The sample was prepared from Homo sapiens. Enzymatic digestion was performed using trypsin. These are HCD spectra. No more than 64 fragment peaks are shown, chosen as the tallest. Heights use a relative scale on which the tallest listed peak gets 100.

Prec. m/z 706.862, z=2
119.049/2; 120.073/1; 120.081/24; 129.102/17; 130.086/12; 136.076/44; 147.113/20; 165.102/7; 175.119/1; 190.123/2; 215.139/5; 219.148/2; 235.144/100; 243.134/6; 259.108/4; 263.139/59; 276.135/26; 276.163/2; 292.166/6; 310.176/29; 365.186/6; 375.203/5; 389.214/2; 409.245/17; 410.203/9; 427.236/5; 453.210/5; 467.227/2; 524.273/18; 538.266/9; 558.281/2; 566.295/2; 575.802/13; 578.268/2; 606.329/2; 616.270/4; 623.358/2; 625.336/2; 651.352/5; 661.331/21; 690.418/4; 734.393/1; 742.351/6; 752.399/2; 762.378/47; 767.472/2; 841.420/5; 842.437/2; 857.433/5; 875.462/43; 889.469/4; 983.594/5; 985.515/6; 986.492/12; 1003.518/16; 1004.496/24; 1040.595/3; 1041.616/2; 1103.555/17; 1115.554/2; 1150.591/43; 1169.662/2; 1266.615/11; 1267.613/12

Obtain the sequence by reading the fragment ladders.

A precursor at m/z 706.862 with charge 2+ means a neutral mass of 1411.709 Da.

y series, read from the C-terminus, starting from water plus a proton (19.018):
y1 147.113: +128.095 = K
y2 310.176: +163.063 = Y
y3 409.245: +99.069 = V
y4 524.273: +115.028 = D
y5 661.331: +137.058 = H
y6 762.378: +101.047 = T
y7 875.462: +113.084 = L/I
y8 1003.518: +128.056 = Q
y9 1150.591: +147.073 = F
MH+ exceeds the last y ion by 262.13, corresponding to a gap that may be V + Y (this step gives no order)

The b series goes from the N-terminus, and its starting value is a proton (1.007):
b2 263.139: +262.132 = a gap that may be V + Y (this step gives no order)
b3 410.203: +147.064 = F
b4 538.266: +128.063 = Q
b5 651.352: +113.086 = L/I
b6 752.399: +101.047 = T
b 1103.555: +351.156 = a gap that this step does not resolve
b 1266.615: +163.060 = Y
Gap from the last b ion to MH+ - H2O: 128.09 = K

Sequence with mass gaps: <262.132>FQLTHDVYK. Leu and Ile weigh the same, so both are written L.

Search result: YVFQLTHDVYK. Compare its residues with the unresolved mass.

262.132 = YV (calculated 262.132)
Whole peptide: calculated 1411.714 Da, measured 1411.709.

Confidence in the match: 0.99
Labelled peaks: 120.081 [imm F]; 129.102 [y1-H2O]; 130.086 [y1-NH3]; 136.076 [imm Y]; 147.113 [y1]; 215.139 [internal LT]; 235.144 [a2]; 263.139 [b2]; 276.135 [internal FQ]; 292.166 [y2-H2O]; 310.176 [y2]; 375.203 [internal VFQ]; 409.245 [y3]; 410.203 [b3]; 453.210 [internal THDV]; 467.227 [internal LTHD]; 524.273 [y4]; 538.266 [b4]; 575.802 [y9 2+]; 623.358 [a5]; 625.336 [y10 2+]; 651.352 [b5]; 661.331 [y5]; 734.393 [b6-H2O]; 752.399 [b6]; 762.378 [y6]; 875.462 [y7]; 985.515 [y8-H2O]; 1003.518 [y8]; 1103.555 [b9]; 1150.591 [y9]; 1266.615 [b10]; 1267.613 [b10 13C]